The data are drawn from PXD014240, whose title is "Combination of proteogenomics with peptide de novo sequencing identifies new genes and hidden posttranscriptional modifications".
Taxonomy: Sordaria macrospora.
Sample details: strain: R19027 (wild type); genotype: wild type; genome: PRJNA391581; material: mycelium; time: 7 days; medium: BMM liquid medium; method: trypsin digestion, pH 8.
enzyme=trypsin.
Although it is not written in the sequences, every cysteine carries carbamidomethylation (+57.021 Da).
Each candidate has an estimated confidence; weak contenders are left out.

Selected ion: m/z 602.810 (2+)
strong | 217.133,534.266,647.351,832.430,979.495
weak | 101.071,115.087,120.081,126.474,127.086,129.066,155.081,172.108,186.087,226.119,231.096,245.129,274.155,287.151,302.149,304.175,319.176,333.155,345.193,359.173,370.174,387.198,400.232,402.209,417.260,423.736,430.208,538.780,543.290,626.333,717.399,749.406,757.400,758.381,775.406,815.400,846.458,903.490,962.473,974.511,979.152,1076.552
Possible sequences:
1. AGPFGQLFRPD, 0.99
Mods: none
Formula: C56H81N15O15
Calculated mass: 1203.6037 Da
Share of listed intensity explained: 90%
Bonds covered: 8 of 10
Taxon: Sordaria macrospora
Precursor neutral mass: 1203.605 Da
Annotation: 101.071 = a2; 120.081 = Imm-F; 127.086 = GP-CO internal; 129.066 = b2; 155.081 = GP internal; 186.087 = GQ internal; 217.133 = PF-CO internal; 226.119 = b3; 231.096 = y2; 245.129 = PF internal; 302.149 = GPF internal; 304.175 = FR internal; 333.155 = FGQ internal; 359.173 = GPFG internal; 370.174 = y3-NH3; 387.198 = y3; 417.260 = LFR internal; 430.208 = b5; 534.266 = y4; 538.780 = y9++; 543.290 = PFGQL internal; 647.351 = y5; 757.400 = y6-H2O; 758.381 = y6-NH3; 775.406 = y6; 815.400 = y7-NH3; 832.430 = y7; 962.473 = y8-NH3; 974.511 = b9; 979.495 = y8; 1076.552 = y9